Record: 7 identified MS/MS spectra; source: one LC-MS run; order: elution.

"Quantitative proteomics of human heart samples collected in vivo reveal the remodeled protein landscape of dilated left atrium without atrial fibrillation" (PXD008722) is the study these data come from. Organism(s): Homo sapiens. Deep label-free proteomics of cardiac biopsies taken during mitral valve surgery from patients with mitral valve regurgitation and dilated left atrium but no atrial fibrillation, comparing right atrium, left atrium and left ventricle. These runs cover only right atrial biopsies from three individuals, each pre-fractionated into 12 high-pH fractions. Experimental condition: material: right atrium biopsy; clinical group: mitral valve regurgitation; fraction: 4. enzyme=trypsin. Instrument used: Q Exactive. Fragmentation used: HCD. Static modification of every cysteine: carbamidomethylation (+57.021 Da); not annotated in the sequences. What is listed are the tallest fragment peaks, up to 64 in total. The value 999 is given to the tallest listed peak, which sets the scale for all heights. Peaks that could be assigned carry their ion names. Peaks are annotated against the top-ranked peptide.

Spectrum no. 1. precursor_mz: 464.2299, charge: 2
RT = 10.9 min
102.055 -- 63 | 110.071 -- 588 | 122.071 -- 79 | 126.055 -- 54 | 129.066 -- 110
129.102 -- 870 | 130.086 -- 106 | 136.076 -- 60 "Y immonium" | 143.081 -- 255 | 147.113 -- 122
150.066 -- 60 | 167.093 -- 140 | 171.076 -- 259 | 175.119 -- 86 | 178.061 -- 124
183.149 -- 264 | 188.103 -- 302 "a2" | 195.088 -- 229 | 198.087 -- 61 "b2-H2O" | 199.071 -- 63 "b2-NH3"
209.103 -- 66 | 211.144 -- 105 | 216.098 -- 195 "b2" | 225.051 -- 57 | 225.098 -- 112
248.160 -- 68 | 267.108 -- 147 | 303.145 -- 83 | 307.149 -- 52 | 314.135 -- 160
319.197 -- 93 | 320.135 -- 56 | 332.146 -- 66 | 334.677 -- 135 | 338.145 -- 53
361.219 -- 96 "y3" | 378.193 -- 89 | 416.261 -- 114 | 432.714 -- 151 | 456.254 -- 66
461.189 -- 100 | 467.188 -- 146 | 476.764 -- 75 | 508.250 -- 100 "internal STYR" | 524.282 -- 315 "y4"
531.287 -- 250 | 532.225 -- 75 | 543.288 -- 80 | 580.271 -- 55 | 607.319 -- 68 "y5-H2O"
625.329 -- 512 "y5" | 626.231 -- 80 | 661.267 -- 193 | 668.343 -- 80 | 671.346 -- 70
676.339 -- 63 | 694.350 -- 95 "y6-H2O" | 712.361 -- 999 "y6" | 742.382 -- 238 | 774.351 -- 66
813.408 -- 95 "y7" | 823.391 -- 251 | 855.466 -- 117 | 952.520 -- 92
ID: NTSTYRVS, secure
Formula: C38H62N12O15 | Calculated monoisotopic mass: 926.4458 Da | Precursor error: -0.6 ppm | Observed mass: 926.445 Da
Looks chimeric with: GHHEAEIKPLAQSHATK (4+, m/z 464.25): y1 147.11, b2 195.09, y2 248.16, y3 319.20, b3 332.15, y4 456.25, b4 461.19, b5 532.23, y5 543.29, b6 661.27, y6 671.35, y7 742.38, b7 774.35, y8 855.47, y9 952.52

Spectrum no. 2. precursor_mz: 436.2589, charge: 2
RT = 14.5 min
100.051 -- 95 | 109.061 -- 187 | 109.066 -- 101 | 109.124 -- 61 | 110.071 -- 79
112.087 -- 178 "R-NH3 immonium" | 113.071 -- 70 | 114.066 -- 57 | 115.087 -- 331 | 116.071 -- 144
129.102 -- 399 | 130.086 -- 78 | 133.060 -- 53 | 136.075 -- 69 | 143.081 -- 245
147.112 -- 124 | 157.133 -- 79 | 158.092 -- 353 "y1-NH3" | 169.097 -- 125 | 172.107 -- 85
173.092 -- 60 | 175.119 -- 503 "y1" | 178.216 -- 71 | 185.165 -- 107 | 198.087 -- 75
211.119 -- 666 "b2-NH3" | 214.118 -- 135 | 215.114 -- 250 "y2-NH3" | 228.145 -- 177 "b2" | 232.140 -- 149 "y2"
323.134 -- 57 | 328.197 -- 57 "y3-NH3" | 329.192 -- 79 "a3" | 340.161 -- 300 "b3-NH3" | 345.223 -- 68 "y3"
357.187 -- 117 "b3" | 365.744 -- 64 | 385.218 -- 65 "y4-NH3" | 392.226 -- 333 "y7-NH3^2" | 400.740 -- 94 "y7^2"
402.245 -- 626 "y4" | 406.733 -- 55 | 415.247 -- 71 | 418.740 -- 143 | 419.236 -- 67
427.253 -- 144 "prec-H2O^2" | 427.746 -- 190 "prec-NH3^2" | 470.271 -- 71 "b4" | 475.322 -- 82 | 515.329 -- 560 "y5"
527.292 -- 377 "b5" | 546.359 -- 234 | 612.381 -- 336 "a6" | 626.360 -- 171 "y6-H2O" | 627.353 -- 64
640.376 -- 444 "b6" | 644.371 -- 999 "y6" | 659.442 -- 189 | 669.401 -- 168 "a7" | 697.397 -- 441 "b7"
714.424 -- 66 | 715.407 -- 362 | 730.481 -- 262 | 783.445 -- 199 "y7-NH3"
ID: ARELGLGR, secure
Formula: C36H66N14O11 | Calculated monoisotopic mass: 870.5035 Da | Precursor error: -0.3 ppm | Observed mass: 870.503 Da

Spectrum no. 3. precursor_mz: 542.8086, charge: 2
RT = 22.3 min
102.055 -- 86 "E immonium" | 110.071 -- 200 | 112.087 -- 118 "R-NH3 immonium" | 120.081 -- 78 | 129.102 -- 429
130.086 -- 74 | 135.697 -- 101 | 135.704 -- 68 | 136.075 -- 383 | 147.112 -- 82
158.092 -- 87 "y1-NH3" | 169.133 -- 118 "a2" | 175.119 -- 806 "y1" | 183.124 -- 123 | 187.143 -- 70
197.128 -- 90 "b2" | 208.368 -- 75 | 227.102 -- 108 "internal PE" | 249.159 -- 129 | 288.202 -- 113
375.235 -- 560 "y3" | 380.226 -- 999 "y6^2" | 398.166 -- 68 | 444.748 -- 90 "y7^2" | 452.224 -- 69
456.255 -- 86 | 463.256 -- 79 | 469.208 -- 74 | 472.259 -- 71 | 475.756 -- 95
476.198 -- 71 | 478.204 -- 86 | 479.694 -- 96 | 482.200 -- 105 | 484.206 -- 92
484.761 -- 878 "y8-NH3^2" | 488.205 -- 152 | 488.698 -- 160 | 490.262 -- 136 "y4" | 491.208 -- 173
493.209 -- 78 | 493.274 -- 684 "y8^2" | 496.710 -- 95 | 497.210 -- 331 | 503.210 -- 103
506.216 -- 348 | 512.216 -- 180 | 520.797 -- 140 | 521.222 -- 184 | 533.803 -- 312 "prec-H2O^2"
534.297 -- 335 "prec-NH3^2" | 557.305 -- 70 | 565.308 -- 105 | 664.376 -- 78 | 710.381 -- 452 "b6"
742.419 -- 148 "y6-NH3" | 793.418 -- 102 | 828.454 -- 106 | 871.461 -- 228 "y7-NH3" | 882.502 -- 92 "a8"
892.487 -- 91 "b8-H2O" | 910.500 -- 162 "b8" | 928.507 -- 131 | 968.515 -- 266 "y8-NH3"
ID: VPEIRDVTR, secure
Formula: C46H81N15O15 | Calculated monoisotopic mass: 1083.6037 Da | Precursor error: -0.9 ppm | Observed mass: 1083.603 Da

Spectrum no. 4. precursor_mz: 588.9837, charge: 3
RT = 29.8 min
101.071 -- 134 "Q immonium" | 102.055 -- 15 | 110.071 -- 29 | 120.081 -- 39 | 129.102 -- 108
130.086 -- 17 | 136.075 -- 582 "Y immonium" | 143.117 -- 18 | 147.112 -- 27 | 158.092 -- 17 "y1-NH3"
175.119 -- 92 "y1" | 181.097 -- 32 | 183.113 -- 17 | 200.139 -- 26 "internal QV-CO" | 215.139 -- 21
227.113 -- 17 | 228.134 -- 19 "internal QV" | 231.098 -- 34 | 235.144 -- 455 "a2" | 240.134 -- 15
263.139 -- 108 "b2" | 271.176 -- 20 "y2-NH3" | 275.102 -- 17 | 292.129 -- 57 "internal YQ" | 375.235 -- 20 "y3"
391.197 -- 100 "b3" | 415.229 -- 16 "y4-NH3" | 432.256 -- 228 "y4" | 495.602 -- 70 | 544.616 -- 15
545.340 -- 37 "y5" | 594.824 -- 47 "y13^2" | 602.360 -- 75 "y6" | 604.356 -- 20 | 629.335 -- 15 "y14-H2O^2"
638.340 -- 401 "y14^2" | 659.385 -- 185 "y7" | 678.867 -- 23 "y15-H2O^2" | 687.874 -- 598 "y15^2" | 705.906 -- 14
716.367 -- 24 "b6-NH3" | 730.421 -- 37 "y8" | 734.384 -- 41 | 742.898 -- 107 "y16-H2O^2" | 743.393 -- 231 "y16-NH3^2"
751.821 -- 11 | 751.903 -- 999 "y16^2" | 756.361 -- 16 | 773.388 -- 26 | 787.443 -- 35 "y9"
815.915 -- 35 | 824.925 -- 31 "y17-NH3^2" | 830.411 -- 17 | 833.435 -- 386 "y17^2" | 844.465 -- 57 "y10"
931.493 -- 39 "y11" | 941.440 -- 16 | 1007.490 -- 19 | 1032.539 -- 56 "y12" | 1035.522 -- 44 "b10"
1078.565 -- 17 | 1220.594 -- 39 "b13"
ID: VYQVSRTSGGAGGLGSLR, secure
Formula: C74H125N25O25 | Calculated monoisotopic mass: 1763.9278 Da | Precursor error: +0.8 ppm | Observed mass: 1763.929 Da

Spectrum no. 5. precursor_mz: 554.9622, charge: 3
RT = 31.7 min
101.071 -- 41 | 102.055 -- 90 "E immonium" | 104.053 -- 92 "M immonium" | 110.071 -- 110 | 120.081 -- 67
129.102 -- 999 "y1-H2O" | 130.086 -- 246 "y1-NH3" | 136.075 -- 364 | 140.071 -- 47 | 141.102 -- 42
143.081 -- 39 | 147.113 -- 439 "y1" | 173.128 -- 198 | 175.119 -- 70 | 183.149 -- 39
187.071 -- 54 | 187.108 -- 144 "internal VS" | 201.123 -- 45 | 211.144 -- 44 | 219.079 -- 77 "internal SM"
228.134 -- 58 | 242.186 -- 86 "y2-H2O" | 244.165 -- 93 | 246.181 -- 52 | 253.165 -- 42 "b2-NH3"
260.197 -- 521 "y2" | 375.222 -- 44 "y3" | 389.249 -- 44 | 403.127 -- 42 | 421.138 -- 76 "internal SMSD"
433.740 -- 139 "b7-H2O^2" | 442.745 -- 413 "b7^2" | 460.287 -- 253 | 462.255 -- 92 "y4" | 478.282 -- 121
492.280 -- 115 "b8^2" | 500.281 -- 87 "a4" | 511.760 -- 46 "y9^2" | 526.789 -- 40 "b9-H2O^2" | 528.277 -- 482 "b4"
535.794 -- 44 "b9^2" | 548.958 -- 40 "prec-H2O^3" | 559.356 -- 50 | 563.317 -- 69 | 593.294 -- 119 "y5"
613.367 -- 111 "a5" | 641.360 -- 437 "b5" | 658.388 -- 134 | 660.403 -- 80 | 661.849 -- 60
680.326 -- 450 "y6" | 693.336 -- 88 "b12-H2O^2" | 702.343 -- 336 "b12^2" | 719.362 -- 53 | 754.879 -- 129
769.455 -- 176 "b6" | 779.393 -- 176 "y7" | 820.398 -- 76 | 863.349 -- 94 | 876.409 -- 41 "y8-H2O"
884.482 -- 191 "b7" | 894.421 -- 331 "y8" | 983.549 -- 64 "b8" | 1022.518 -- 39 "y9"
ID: LREEIKDVSMSDLK, secure
Formula: C70H123N19O25S | Calculated monoisotopic mass: 1661.8658 Da | Precursor error: -0.6 ppm | Observed mass: 1661.865 Da

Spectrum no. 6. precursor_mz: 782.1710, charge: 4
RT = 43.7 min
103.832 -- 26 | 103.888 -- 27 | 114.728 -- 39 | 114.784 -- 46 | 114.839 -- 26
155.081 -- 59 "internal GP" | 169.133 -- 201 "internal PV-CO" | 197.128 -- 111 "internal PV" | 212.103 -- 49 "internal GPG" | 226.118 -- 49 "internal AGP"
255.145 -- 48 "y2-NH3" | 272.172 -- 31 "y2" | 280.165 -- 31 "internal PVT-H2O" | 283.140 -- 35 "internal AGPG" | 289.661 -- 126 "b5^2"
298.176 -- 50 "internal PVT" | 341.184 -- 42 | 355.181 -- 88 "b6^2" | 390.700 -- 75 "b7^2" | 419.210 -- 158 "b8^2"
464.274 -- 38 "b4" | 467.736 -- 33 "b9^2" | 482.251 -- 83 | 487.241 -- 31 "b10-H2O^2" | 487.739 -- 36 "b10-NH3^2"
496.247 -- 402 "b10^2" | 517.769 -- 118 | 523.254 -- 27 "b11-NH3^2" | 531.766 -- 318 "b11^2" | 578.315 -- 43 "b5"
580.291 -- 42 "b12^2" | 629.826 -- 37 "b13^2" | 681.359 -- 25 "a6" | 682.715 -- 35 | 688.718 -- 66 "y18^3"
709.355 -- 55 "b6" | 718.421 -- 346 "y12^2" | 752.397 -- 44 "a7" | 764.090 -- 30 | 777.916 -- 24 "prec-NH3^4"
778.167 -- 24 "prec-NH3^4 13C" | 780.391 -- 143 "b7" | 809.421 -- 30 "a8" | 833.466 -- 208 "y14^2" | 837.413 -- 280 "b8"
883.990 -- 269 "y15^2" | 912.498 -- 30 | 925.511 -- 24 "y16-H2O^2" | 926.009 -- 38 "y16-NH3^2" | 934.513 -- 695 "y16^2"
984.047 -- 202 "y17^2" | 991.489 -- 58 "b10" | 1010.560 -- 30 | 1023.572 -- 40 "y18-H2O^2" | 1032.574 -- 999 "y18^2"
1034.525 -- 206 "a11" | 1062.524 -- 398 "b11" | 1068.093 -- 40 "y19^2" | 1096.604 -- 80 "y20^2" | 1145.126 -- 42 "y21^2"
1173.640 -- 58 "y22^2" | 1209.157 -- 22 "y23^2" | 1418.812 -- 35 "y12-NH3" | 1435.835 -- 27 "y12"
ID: VRAHNMAGPGAPVTTTEPVTVQEILQRPR, secure
Formula: C134H225N43O41S | Calculated monoisotopic mass: 3124.6564 Da | Precursor error: -0.5 ppm | Observed mass: 3124.655 Da

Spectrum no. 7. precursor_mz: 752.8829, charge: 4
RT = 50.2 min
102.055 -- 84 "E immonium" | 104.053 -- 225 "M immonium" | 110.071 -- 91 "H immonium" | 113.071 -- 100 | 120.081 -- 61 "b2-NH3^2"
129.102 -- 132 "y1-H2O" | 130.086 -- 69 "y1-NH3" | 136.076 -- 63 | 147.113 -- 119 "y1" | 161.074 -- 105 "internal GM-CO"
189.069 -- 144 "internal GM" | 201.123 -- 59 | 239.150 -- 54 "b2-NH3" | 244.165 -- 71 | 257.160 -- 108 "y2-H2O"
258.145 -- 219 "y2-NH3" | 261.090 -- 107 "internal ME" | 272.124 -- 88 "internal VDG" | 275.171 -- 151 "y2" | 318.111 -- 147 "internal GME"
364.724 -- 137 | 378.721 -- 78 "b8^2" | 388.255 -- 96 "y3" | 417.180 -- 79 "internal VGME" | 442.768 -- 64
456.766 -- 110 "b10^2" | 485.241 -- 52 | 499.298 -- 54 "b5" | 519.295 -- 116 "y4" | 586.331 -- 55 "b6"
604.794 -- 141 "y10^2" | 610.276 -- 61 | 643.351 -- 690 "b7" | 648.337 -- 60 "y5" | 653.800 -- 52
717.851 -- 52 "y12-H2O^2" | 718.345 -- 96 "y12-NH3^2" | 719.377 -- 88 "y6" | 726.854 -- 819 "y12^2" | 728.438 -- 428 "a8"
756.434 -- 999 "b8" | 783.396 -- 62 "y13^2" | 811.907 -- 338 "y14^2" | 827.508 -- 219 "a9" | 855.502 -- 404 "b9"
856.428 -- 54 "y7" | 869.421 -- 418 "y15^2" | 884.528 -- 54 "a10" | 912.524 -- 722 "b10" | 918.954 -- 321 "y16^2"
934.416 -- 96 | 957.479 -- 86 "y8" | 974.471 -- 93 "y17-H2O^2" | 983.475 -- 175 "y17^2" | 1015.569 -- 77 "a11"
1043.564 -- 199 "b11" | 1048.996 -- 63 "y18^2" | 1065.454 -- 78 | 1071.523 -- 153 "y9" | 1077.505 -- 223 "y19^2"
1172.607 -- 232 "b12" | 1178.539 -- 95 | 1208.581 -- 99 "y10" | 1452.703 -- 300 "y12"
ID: VRSGVSGIVGMEVDGLPFHNTHAEMIQK, secure
Formula: C130H210N38O40S2 | Calculated monoisotopic mass: 3007.5008 Da | Precursor error: +0.6 ppm | Observed mass: 3007.502 Da